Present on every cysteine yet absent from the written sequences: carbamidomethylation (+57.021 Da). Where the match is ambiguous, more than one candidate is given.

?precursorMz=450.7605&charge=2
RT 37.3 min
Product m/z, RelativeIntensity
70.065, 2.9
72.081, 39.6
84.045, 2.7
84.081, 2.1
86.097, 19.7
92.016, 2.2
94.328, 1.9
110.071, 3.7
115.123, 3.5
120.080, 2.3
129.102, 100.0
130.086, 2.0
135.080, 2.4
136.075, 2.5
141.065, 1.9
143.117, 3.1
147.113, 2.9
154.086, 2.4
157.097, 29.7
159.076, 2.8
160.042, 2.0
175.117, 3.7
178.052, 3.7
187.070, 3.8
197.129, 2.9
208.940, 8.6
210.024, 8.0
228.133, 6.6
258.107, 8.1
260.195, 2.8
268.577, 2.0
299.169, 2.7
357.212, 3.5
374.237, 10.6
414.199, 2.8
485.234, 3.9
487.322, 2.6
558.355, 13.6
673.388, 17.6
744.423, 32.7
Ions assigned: 147.113 is y1, 260.195 is y2, 374.237 is y3, 487.322 is y4, 558.355 is y5, 673.388 is y6, 744.423 is y7, 157.097 is b2, 228.133 is b3, 414.199 is b5, 130.086 is y1-NH3, 357.212 is y3-NH3, 129.102 is a2, 159.076 is int(AD-CO), 187.070 is int(AD), 258.107 is int(ADA), 299.169 is int(ALN), 72.081 is imm V, 84.081 is imm K-NH3, 86.097 is imm L/I
Suggested sequence: GVADALNLK
Estimated probability: 99%
Mods: none | Formula: C39H69N11O13 | Share of listed intensity explained: 82% | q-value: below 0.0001 | Source protein: NADH dehydrogenase (RAM_42040, A0A9R0UDH5) | Position in protein: 376-384 | Organism: Amycolatopsis mediterranei | Order taken from the database: G1-V2

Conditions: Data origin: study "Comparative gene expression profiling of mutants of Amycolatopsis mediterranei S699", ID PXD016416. The specimen is from Amycolatopsis mediterranei S699. Sample conditions: material: cells. Digestion protease: trypsin. The experiment used Q Exactive as its mass spectrometer.